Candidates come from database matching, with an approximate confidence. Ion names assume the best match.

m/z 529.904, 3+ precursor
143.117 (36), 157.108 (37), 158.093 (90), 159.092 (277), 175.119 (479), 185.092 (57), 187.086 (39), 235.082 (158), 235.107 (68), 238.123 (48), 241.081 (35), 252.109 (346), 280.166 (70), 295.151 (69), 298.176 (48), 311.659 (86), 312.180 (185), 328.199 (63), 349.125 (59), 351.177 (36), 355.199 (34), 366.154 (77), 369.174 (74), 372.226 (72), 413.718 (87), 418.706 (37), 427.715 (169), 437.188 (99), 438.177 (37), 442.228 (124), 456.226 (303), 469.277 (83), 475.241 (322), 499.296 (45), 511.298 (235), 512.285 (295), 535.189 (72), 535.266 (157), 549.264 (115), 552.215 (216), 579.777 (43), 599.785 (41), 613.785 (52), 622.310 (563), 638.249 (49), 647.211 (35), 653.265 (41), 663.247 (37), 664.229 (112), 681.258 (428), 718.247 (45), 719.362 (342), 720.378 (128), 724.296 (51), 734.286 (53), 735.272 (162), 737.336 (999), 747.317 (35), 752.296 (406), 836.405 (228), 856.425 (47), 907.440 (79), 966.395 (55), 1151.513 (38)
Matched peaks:
mz,ion
175.12,y1
312.18,y2
475.24,y3
238.12,y3 2+
622.31,y4
311.66,y4 2+
737.34,y5
369.17,y5 2+
836.41,y6
418.71,y6 2+
907.44,y7
1151.51,y9
252.11,b2
366.15,b3
437.19,b4
552.22,b5
681.26,b6
752.30,b7
966.40,b9
157.11,y1-H2O
158.09,y1-NH3
295.15,y2-NH3
235.08,b2-NH3
349.13,b3-NH3
535.19,b5-NH3
663.25,b6-H2O
664.23,b6-NH3
734.29,b7-H2O
735.27,b7-NH3
653.27,a6
724.30,a7
Sequence: NHNADEAVDFYHR
Match probability: 0.99
Elemental formula: C68H94N22O23 | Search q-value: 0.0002 | Order taken from the database: N1-H2

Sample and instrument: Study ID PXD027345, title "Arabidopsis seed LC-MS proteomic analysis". Biological source: Arabidopsis thaliana. The sample: strain: Columbia-0; material: germinating seeds; genotype: wild type; extract: total protein, chloroform/methanol precipitation, tryptic digest. The protease used was trypsin. Note that the data were acquired on Q Exactive HF with HCD fragmentation.